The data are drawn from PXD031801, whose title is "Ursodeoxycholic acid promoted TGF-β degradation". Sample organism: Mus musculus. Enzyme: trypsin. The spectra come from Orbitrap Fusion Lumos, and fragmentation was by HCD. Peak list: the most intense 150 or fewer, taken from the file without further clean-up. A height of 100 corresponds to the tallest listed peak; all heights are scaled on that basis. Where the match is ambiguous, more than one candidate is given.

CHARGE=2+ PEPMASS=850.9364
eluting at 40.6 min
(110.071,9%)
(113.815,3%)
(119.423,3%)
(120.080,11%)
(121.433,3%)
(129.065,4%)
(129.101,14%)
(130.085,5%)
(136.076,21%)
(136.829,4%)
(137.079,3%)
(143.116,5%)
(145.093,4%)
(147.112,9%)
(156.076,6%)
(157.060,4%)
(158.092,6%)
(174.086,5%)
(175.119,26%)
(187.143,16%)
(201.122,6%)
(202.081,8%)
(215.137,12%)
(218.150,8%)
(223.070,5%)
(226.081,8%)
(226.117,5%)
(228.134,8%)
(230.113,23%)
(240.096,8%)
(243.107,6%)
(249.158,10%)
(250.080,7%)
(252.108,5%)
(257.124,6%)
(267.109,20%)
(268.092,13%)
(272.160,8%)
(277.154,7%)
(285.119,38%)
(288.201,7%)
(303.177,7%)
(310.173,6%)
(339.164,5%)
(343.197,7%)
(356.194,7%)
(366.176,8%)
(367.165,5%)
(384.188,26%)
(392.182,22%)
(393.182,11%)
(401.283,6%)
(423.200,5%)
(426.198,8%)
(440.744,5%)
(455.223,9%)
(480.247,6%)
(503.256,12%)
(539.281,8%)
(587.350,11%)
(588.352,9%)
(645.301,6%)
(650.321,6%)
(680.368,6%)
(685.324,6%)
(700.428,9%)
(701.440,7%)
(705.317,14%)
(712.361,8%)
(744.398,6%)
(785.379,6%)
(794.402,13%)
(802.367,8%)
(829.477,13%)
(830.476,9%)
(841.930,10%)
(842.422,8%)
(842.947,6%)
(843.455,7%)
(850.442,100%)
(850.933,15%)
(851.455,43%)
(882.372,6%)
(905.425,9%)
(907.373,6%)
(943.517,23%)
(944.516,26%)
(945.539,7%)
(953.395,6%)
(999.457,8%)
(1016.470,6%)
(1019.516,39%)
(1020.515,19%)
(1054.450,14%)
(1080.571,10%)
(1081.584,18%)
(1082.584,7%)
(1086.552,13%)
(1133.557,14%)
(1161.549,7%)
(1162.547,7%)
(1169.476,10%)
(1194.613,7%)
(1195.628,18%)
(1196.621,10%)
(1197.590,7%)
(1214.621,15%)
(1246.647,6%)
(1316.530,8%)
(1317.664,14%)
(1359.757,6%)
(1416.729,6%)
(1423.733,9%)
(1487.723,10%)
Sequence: (ac)-NQVALNPQNTVFDAK
Probability: 70%
Also possible: n/a
Observed mass: 1699.858 Da
Ions assigned: {"120.080": "imm. F", "129.065": "a1", "129.101": "y1-H2O", "130.085": "y1-NH3", "147.112": "y1", "157.060": "b1", "201.122": "y2-NH3", "218.150": "y2", "257.124": "a2", "267.109": "b2-H2O", "268.092": "b2-NH3", "285.119": "b2", "356.194": "a3", "366.176": "b3-H2O", "367.165": "b3-NH3", "384.188": "b3", "455.223": "b4", "480.247": "y4", "680.368": "y6", "794.402": "y7", "841.930": "prec-H2O++", "850.933": "prec++", "905.425": "y8-NH3", "1019.516": "y9", "1020.515": "y9 isotope", "1133.557": "y10", "1246.647": "y11", "1317.664": "y12", "1416.729": "y13"}